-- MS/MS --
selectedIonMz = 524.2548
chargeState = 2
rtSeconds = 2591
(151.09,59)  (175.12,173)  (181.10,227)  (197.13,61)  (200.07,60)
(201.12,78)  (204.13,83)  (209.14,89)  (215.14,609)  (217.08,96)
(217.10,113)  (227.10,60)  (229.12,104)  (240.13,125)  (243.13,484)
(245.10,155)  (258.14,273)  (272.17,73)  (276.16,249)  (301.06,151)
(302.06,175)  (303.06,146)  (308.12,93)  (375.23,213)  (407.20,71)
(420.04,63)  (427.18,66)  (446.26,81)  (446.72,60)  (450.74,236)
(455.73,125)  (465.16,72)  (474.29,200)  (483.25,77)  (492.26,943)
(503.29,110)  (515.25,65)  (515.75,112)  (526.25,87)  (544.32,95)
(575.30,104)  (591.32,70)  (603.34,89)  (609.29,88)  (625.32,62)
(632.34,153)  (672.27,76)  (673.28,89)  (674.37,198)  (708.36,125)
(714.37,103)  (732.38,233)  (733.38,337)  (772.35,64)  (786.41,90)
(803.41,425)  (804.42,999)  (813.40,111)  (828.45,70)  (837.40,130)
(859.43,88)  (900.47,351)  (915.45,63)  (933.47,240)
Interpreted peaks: y2 (276.16), y3 (375.23), y4 (474.29), y5 (603.34), y6 (732.38), y7 (803.41), y8 (900.47), y8++ (450.74), b2 (245.10), b6 (673.28), b7 (772.35), y2-H2O (258.14), y6-H2O (714.37), b2-CH4SO (181.10), b6-CH4SO (609.29), b7-CH4SO (708.36), b8-CH4SO (837.40), a2 (217.10), prec-CH4SO++ (492.26), prec-H2O++ (515.25), prec-NH3++ (515.75), internal PAEE (427.18), internal PAEEVV (625.32)
Candidate peptides:
1. M[+15.9949]PAEEVVEK: 0.99
Modified residues: oxidation on M1; Theoretical neutral mass: 1046.4954 Da; Precursor error: -0.3 ppm; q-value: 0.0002; Organism: Aquifex aeolicus; Precursor neutral mass: 1046.495 Da; Specificity: one end was not made by the enzyme; Stretches of unproven order: E8-K9

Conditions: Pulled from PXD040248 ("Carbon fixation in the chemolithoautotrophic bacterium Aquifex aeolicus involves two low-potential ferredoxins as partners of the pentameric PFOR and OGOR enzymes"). organism=Aquifex aeolicus. Sample conditions: strain: VF5; material: cells; medium: SME mineral medium with thiosulfate under H2/CO2; time: late exponential phase; extract: total protein extract (5% SDS), S-Trap digestion. Cleavage enzyme: trypsin. Fragmentation by HCD; spectra measured on Q Exactive.